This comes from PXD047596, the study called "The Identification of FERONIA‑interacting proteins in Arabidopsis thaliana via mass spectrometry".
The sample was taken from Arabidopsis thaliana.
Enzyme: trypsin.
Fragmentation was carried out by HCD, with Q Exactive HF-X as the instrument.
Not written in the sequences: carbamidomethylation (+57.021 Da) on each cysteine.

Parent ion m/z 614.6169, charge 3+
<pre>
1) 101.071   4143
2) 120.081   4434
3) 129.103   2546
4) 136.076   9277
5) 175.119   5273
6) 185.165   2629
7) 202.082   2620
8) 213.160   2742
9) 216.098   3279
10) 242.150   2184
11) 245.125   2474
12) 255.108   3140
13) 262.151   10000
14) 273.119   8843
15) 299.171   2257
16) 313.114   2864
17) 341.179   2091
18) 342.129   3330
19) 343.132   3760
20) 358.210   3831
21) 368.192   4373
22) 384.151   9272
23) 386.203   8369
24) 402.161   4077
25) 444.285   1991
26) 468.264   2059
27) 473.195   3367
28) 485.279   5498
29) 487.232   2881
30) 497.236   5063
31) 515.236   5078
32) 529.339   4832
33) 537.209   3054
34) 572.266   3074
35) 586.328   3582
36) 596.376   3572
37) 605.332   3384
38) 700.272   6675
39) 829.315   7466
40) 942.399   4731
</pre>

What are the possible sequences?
{"NTQEVSQILEYCDSR": "confident"}

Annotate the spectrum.
262.151: y2 | 136.076: imm. Y | 829.315: y6 | 700.272: y5 | 175.119: y1 | 942.399: y7 | 101.071: imm. Q | 473.195: b4 | 342.129: y5-NH3 2+ | 216.098: b2 | 572.266: b5 | 537.209: y4 | 245.125: y2-NH3